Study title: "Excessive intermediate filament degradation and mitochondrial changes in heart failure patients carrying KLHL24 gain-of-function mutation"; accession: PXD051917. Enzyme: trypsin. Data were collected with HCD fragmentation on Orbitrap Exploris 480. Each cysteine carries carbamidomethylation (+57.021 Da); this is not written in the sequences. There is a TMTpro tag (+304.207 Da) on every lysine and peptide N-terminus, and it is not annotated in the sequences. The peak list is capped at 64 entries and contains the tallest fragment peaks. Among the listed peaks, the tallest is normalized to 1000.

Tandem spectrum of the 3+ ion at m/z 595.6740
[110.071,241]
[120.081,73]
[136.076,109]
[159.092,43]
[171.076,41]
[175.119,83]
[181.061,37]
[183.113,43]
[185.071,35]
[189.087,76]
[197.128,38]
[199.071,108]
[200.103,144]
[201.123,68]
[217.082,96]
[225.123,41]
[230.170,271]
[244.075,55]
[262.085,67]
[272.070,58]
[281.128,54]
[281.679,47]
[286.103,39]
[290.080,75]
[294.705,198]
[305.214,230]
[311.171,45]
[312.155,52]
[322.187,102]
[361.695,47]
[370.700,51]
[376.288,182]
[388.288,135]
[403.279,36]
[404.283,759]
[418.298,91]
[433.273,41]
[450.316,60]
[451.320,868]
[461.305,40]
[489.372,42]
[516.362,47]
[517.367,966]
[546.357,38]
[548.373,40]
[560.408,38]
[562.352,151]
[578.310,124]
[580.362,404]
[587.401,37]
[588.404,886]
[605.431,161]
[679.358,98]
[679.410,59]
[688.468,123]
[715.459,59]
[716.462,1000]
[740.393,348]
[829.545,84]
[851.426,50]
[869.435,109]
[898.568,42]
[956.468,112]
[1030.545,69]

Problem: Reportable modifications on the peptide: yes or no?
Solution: No modification to report.

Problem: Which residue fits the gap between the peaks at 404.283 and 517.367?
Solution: They sit 113.084 apart, and that matches leucine or isoleucine (L/I) (residue mass 113.084).

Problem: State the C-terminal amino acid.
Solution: Lysine, K.

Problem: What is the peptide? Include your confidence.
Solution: VIAQLSECEK
Confidence: 0.99

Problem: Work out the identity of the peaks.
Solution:
451.32	y1
580.36	y2
740.39	y3
370.70	y3++
869.44	y4
956.47	y5
404.28	b1
517.37	b2
588.40	b3
716.46	b4
829.55	b5
562.35	y2-H2O
281.68	y2-H2O++
361.70	y3-H2O++
851.43	y4-H2O
898.57	b6-H2O
376.29	a1
489.37	a2
560.41	a3
688.47	a4
183.11	int LS-H2O
189.09	int SE-CO
199.07	int SE-H2O
200.10	int AQ
201.12	int LS
217.08	int SE
262.09	int EC-CO
272.07	int EC-H2O
290.08	int EC
305.21	intact tag

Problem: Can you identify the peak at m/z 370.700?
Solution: The ion y3++ accounts for m/z 370.700: the last 3 residues (CEK), charge 2+.

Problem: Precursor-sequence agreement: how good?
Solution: Compared with the calculated m/z (595.6739), the error amounts to +0.1 ppm.

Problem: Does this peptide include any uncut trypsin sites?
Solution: None were missed.

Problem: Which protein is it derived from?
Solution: DNA repair protein RAD50 (RAD50, Q92878), residues 983 to 992.